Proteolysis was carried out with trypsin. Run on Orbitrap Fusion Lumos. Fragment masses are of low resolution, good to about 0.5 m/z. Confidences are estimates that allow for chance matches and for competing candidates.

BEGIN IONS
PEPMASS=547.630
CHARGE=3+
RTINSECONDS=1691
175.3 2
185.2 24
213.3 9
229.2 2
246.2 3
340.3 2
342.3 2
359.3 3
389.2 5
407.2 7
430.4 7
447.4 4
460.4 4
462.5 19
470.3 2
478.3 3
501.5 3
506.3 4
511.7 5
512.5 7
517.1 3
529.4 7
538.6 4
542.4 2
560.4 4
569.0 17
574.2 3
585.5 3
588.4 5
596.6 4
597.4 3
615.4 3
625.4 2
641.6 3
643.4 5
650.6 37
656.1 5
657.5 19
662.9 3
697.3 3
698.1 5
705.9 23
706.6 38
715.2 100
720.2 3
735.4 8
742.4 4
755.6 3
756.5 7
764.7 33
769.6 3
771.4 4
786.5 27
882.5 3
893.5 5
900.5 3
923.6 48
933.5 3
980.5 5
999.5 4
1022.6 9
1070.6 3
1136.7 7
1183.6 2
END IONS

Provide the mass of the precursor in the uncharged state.
M = (m/z − 1.00728) × 3 = 1639.868 Da.

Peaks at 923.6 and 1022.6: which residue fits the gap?
The peaks are 99.0 apart, matching valine (V) with residue mass 99.1.

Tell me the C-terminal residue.
It is arginine (R).

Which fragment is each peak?
175.3 [y1]; 185.2 [a2]; 213.3 [b2]; 229.2 [y2-NH3]; 246.2 [y2]; 359.3 [y3]; 430.4 [y4]; 462.5 [y8²⁺]; 529.4 [y5]; 569.0 [y10²⁺]; 650.6 [y11²⁺]; 657.5 [y6]; 705.9 [y12-H2O²⁺]; 715.2 [y12²⁺]; 764.7 [y13²⁺]; 786.5 [y7]; 923.6 [y8]; 1022.6 [y9]; 1136.7 [y10]

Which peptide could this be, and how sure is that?
LVEYNVHEQVAIAR (firm, 99%)

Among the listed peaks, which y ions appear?
y1, y2, y3, y4, y5, y6, y7, y8, y9, y10, y11, y12 and y13.

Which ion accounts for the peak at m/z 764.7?
Peak at m/z 764.7, assigned y13²⁺: the last 13 residues (VEYNVHEQVAIAR), charge 2+.

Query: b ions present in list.
b2.